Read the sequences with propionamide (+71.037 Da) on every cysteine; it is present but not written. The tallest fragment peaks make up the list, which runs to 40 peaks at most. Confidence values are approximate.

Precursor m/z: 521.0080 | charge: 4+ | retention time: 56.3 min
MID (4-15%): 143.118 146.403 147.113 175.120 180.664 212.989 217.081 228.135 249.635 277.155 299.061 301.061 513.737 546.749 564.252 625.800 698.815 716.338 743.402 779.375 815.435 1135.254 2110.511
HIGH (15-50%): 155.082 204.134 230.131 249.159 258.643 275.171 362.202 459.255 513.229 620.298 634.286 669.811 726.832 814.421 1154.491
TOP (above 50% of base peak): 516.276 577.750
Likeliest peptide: YIMDHHDIEIAGGLGPSAGK, 0.99
Chemical formula: C91H141N25O29S; Theoretical neutral mass: 2080.0048 Da; Precursor mass error: -0.9 ppm; Bond coverage: 12 of 19; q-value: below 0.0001; From protein: Alanine--glyoxylate aminotransferase (AGXT, A7MBF1); Location: 360-379; Species: Bos taurus; Measured neutral mass: 2080.003 Da; Residues whose order the peaks leave open: Y1-I2, M3-I8
Annotated peaks:
  147.113 y_1 +K
  204.134 y_2 +G
  275.171 y_3 +A
  362.202 y_4 +S
  459.255 y_5 +P
  230.131 y_5^2+
  516.276 y_6 +G
  258.643 y_6^2+
  743.402 y_9 +GGL
  277.155 b_2 +YI
  513.229 b_8^2+
  1154.491 b_9 +E
  577.750 b_9^2+
  634.286 b_10^2+ +I
  669.811 b_11^2+ +A
  726.832 b_13^2+ +GG
  249.635 y_6-H2O^2+
  249.159 a_2
  155.082 int. GP
  228.135 int. GGL

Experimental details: Sample origin: Bos taurus. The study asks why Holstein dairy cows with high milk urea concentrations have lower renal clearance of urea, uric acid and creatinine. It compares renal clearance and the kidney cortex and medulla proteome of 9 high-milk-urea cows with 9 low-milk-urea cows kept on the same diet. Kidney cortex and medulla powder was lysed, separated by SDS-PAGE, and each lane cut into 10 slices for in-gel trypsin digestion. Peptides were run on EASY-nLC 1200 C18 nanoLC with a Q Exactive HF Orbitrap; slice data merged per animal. The sample: strain: German Holstein; material: kidney cortex and medulla; medium: total mixed ration, 15% crude protein. The protease used was trypsin. The instrument used was Q Exactive HF.